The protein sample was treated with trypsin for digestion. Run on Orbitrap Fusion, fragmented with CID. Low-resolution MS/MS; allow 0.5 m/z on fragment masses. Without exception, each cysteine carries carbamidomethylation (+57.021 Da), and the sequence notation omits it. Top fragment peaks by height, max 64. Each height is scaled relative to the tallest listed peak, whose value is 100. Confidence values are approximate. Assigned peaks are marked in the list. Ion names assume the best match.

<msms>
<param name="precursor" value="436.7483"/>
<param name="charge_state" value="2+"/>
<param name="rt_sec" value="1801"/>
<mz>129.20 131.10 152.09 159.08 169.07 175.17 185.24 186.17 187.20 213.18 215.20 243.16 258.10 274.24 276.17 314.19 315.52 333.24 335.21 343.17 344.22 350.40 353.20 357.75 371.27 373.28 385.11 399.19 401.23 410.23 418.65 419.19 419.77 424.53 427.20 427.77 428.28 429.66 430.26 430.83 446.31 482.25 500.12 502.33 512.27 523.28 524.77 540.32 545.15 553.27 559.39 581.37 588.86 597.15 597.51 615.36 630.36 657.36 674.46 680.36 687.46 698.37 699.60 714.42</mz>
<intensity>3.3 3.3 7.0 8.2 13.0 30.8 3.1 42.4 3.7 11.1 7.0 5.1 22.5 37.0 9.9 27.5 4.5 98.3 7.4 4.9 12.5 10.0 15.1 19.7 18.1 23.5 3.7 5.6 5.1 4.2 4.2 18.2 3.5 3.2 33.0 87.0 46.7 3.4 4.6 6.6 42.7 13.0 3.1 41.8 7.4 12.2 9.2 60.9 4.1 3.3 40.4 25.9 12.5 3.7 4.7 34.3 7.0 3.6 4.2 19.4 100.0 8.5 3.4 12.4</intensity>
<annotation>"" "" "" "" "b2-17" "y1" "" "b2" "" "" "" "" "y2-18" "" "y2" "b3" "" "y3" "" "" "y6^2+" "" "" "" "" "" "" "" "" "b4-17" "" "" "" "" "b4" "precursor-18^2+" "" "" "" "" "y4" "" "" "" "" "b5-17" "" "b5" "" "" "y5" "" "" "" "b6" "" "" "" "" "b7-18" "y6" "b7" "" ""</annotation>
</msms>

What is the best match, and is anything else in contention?
GQQLLGTR
Confidence in the match: confident, 99%

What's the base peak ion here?
The peak at m/z 687.46 comes from y6, that is, the last 6 residues (QLLGTR), charge 1+.

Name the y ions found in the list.
y1, y2, y3, y4, y5 and y6.

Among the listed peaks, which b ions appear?
b2, b3, b4, b5, b6 and b7.

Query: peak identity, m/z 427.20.
m/z 427.20 corresponds to b4, i.e. the first 4 residues (GQQL), charge 1+.